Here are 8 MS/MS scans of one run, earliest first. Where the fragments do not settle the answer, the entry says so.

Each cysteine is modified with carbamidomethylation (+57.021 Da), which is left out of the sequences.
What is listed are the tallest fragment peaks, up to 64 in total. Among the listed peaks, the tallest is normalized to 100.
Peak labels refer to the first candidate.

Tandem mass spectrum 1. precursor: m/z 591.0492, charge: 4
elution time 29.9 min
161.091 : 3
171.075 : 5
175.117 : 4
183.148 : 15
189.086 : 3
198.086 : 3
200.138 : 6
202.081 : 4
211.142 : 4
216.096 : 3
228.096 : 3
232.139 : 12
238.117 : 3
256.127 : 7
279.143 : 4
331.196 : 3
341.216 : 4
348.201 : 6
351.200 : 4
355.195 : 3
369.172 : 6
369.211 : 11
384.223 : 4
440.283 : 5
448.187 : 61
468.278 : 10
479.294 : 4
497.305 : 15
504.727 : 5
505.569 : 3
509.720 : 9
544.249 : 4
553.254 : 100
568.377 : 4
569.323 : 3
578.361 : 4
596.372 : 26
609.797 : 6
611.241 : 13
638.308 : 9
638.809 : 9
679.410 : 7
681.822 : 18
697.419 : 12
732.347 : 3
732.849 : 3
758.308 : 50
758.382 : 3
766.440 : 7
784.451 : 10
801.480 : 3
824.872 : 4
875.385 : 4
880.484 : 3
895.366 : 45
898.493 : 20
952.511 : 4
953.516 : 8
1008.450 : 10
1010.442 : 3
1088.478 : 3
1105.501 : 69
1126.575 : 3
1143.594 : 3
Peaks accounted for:
m/z 175.117: y1
m/z 232.139: y2
m/z 611.241: y5
m/z 758.308: y6
m/z 895.366: y7
m/z 448.187: y7²⁺
m/z 1008.450: y8
m/z 504.727: y8²⁺
m/z 1105.501: y9
m/z 553.254: y9²⁺
m/z 369.172: y9³⁺
m/z 609.797: y10²⁺
m/z 638.308: y11²⁺
m/z 681.822: y12²⁺
m/z 732.347: y13²⁺
m/z 384.223: b4
m/z 497.305: b5
m/z 596.372: b6
m/z 697.419: b7
m/z 784.451: b8
m/z 898.493: b9
m/z 1143.594: b12
m/z 216.096: y4-NH3²⁺
m/z 1088.478: y9-NH3
m/z 544.249: y9-H2O²⁺
m/z 479.294: b5-H2O
m/z 578.361: b6-H2O
m/z 679.410: b7-H2O
m/z 766.440: b8-H2O
m/z 880.484: b9-H2O
m/z 1126.575: b12-NH3
m/z 568.377: a6
m/z 161.091: internal TS-CO
m/z 171.075: internal TS-H2O
m/z 183.148: internal IP-CO
m/z 189.086: internal TS
m/z 202.081: internal SN
m/z 211.142: internal IP
m/z 238.117: internal PGT-H2O
m/z 256.127: internal PGT
m/z 348.201: internal PIH
m/z 355.195: internal SGIP
m/z 369.211: internal PGTL
m/z 468.278: internal PGTLV
m/z 569.323: internal PGTLVT
m/z 638.809: y11²⁺ isotope
m/z 732.849: y13²⁺ isotope
Top hit: KPGTLVTSNTSGIPIHFM[Dioxidation]SEGR (85%); else none of these (15%)

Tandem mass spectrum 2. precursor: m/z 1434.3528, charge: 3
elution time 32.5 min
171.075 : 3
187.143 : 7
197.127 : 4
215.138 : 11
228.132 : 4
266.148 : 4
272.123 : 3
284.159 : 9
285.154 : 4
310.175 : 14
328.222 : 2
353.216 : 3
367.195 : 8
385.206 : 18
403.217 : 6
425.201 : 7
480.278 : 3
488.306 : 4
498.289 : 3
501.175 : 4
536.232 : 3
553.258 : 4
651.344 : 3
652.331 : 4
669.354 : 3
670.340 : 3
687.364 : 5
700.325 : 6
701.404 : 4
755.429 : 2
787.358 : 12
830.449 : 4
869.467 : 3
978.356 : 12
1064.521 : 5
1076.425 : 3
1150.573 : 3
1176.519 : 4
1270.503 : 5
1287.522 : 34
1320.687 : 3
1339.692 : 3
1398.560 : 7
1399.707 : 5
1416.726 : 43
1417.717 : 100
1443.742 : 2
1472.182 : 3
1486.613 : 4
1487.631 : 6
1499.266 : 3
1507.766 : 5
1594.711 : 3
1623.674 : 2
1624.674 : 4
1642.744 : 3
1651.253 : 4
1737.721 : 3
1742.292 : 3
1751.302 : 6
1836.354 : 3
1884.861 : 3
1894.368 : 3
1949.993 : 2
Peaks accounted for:
m/z 310.175: y2
m/z 425.201: y3
m/z 553.258: y4
m/z 700.325: y5
m/z 787.358: y6
m/z 1076.425: y8
m/z 1287.522: y10
m/z 1486.613: y12
m/z 1623.674: y13
m/z 1176.519: y19²⁺
m/z 1594.711: y26²⁺
m/z 1651.253: y27²⁺
m/z 1751.302: y29²⁺
m/z 1836.354: y31²⁺
m/z 215.138: b2
m/z 403.217: b4
m/z 687.364: b7
m/z 1339.692: b24²⁺
m/z 1443.742: b26²⁺
m/z 1507.766: b27²⁺
m/z 536.232: y4-NH3
m/z 1270.503: y10-NH3
m/z 1398.560: y11-NH3
m/z 1642.744: y27-NH3²⁺
m/z 1742.292: y29-H2O²⁺
m/z 1884.861: y32-NH3²⁺
m/z 197.127: b2-H2O
m/z 284.159: b3-H2O
m/z 385.206: b4-H2O
m/z 498.289: b5-H2O
m/z 669.354: b7-H2O
m/z 670.340: b7-NH3
m/z 869.467: b9-H2O
m/z 1399.707: b25-NH3²⁺
m/z 1499.266: b27-NH3²⁺
m/z 187.143: a2
m/z 228.132: internal LN
m/z 285.154: internal LNG
m/z 501.175: internal PNCE
m/z 1624.674: y13 isotope
Top hit: LTSTLNGISILNDKQHVDHYTLVN[Deamidated]HAQPNCESFQDYK (30%); else LTSTLNGISILN[Deamidated]DKQHVDHYTLVNHAQPNCESFQDYK (30%); else LTSTLNGISILNDKQ[Deamidated]HVDHYTLVNHAQPNCESFQDYK (5%); else none of these (35%)
The fragments leave the site open.

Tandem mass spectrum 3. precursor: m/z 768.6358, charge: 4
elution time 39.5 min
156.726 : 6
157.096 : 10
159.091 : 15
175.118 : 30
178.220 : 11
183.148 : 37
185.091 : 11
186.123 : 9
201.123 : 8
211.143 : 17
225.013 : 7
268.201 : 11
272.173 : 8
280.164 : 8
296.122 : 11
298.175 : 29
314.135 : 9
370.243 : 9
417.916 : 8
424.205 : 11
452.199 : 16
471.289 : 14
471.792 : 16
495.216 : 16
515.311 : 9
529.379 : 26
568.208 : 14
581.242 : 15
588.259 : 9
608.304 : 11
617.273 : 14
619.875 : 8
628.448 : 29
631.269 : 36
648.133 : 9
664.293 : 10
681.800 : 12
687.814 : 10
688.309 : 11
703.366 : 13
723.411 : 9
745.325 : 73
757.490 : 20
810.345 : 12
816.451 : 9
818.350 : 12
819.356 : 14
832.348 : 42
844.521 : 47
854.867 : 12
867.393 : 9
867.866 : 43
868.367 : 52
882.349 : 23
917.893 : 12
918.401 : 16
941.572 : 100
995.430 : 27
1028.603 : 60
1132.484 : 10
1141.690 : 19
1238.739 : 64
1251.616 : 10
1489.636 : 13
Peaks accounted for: none
Top hit: none found

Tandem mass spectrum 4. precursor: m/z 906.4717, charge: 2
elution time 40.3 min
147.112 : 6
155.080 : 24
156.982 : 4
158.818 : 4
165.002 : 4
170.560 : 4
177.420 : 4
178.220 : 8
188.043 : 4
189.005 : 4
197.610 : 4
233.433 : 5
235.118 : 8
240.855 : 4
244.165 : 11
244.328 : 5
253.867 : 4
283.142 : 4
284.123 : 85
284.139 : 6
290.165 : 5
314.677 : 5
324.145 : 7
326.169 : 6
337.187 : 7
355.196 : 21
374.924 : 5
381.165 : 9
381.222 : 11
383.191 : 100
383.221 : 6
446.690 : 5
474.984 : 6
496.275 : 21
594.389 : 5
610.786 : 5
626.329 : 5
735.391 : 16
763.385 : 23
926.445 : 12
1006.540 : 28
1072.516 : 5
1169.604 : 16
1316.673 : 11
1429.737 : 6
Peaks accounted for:
m/z 147.112: y1
m/z 244.165: y2
m/z 381.222: y3
m/z 1006.540: y9
m/z 1169.604: y10
m/z 1316.673: y11
m/z 155.080: b2
m/z 284.123: b3
m/z 383.191: b4
m/z 496.275: b5
m/z 355.196: a4
m/z 235.118: internal HP
m/z 324.145: internal WH
m/z 381.165: internal GWH
m/z 626.329: internal PTAIGW
Top hit: [Delta:H(2)C(2)]-GAEVLFYPTAIGWHPK (90%)

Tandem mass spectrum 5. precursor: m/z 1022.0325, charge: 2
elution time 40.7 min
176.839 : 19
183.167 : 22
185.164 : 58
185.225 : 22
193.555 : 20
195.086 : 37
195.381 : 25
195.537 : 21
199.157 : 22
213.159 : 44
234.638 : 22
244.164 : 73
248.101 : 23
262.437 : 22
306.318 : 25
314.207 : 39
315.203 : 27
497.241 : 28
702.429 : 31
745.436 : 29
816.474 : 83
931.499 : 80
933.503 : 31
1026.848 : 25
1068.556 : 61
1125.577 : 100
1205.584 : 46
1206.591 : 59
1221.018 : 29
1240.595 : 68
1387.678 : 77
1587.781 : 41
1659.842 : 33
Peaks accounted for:
m/z 745.436: y6
m/z 816.474: y7
m/z 931.499: y8
m/z 1068.556: y9
m/z 1125.577: y10
m/z 1240.595: y11
m/z 1387.678: y12
m/z 1587.781: y14
m/z 213.159: b2
m/z 314.207: b3
m/z 185.164: a2
m/z 195.086: internal GH
Top hit: IVTAASLFDGHDAAINIMR[Dimethyl] (80%); else none of these (20%)

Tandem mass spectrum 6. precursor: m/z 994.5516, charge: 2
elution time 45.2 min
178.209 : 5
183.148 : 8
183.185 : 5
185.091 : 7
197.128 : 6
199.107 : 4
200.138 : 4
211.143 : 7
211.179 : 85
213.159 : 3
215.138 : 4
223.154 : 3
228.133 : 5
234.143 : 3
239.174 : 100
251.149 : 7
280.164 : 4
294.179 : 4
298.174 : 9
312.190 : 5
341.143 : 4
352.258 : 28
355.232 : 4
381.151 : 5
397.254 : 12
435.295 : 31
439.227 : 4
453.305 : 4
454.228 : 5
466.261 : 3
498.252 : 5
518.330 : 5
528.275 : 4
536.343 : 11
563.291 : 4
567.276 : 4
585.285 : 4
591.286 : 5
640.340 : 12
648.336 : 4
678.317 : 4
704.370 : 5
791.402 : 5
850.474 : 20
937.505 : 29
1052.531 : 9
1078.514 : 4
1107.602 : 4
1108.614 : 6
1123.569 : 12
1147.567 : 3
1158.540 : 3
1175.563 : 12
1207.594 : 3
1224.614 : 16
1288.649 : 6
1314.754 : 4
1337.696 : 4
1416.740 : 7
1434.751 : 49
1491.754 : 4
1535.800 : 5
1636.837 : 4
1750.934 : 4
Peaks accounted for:
m/z 397.254: y3
m/z 640.340: y5
m/z 850.474: y7
m/z 937.505: y8
m/z 1052.531: y9
m/z 1123.569: y10
m/z 1224.614: y11
m/z 1337.696: y12
m/z 1434.751: y13
m/z 1535.800: y14
m/z 1636.837: y15
m/z 239.174: b2
m/z 352.258: b3
m/z 453.305: b4
m/z 1207.594: y11-NH3
m/z 1416.740: y13-H2O
m/z 435.295: b4-H2O
m/z 536.343: b5-H2O
m/z 211.179: a2
m/z 183.148: internal PL-CO
m/z 185.091: internal SP
m/z 197.128: internal LT-H2O
m/z 199.107: internal TP
m/z 200.138: internal IN-CO
m/z 211.143: internal PL
m/z 213.159: internal VL
m/z 215.138: internal LT
m/z 223.154: internal HL-CO
m/z 228.133: internal IN
m/z 251.149: internal HL
m/z 280.164: internal SPI-H2O
m/z 294.179: internal TPL-H2O
m/z 298.174: internal SPI
m/z 312.190: internal TPL
m/z 381.151: internal NEH
m/z 454.228: internal PINE
m/z 498.252: internal PLTAD
m/z 585.285: internal PLTADS
m/z 591.286: internal PINEH
m/z 704.370: internal PINEHL
Top hit: [Delta:H(2)C(2)]-IVLTTPLTADSPINEHLK (85%); else none of these (15%)

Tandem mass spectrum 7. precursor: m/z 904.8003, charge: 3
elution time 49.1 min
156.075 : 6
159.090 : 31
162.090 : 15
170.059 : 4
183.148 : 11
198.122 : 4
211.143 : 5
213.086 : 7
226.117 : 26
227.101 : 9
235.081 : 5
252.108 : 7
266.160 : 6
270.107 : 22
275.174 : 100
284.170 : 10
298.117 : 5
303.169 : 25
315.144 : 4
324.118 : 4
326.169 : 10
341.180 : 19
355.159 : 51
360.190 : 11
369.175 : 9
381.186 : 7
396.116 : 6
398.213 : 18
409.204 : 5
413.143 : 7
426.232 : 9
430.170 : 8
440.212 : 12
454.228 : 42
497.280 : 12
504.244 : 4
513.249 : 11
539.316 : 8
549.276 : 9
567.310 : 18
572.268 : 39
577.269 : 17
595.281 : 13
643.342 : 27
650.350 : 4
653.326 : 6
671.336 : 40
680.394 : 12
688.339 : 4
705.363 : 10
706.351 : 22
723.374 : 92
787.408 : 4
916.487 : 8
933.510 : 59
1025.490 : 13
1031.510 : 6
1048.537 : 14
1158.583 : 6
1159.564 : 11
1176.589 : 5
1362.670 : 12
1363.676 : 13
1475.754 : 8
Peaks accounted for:
m/z 284.170: y2
m/z 398.213: y3
m/z 497.280: y4
m/z 723.374: y6
m/z 933.510: y8
m/z 1048.537: y9
m/z 1176.589: y10
m/z 1362.670: y11
m/z 1475.754: y12
m/z 303.169: b2
m/z 360.190: b3
m/z 572.268: b5
m/z 671.336: b6
m/z 1025.490: b9
m/z 266.160: y2-H2O
m/z 381.186: y3-NH3
m/z 705.363: y6-H2O
m/z 706.351: y6-NH3
m/z 916.487: y8-NH3
m/z 1031.510: y9-NH3
m/z 1158.583: y10-H2O
m/z 1159.564: y10-NH3
m/z 653.326: b6-H2O
m/z 162.090: a1
m/z 275.174: a2
m/z 643.342: a6
m/z 183.148: internal PI-CO
m/z 198.122: internal PQ-CO
m/z 211.143: internal PI
m/z 213.086: internal PD
m/z 226.117: internal PQ
m/z 227.101: internal PE
m/z 252.108: internal NH
m/z 270.107: internal GPD
m/z 315.144: internal WQ
m/z 326.169: internal DPI
m/z 355.159: internal PQE
m/z 369.175: internal GPDV
m/z 409.204: internal PDVP
m/z 430.170: internal WQD
m/z 440.212: internal DVPQ
m/z 454.228: internal VPQE
m/z 567.310: internal PQEVL
m/z 577.269: internal PEVNH
m/z 650.350: internal PIPEVN
m/z 680.394: internal PQEVLL
m/z 159.090: imm(W)
m/z 1363.676: y11 isotope
Top hit: [Delta:H(2)C(2)]-YLGPDVPQEVLLWQDPIPEVNHK (90%)

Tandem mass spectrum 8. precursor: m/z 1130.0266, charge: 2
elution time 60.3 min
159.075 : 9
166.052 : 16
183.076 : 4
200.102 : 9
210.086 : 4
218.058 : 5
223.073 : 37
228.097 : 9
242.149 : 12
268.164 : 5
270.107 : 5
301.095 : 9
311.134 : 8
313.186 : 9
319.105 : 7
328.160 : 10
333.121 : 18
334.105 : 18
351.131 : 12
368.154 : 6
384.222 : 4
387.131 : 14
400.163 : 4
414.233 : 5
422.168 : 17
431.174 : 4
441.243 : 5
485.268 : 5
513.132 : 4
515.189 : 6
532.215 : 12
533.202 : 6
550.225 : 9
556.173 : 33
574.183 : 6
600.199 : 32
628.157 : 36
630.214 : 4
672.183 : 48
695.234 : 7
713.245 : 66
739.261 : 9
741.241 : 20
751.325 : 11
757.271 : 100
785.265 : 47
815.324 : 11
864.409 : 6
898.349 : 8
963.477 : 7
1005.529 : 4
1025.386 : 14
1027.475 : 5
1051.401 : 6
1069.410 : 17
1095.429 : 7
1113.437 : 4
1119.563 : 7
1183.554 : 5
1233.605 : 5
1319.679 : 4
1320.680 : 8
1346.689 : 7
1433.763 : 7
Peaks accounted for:
m/z 166.052: y1
m/z 223.073: y2
m/z 351.131: y3
m/z 422.168: y4
m/z 550.225: y5
m/z 218.058: b2
m/z 319.105: b3
m/z 533.202: b5
m/z 672.183: b6
m/z 785.265: b7
m/z 898.349: b8
m/z 1113.437: b10
m/z 159.075: y2-CH4SO
m/z 333.121: y3-H2O
m/z 334.105: y3-NH3
m/z 301.095: b3-H2O
m/z 400.163: b4-H2O
m/z 515.189: b5-H2O
m/z 1095.429: b10-H2O
m/z 757.271: a7
m/z 313.186: internal AIQ
m/z 328.160: internal QAQ
m/z 384.222: internal AIQA
m/z 414.233: internal NTVV
m/z 441.243: internal IQAQ
Top hit: GCTVDDIINTVVITAIQAQGM[Oxidation] + an aluminium ion in place of three protons (+23.958 Da) (site open) (90%)

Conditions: The sample was obtained from Flavobacterium johnsoniae UW101. Sample conditions: strain: UW101; material: soluble fraction; extract: SDS-PAGE gel bands, trypsin digest. Digest: trypsin. Acquired on Orbitrap Fusion Lumos.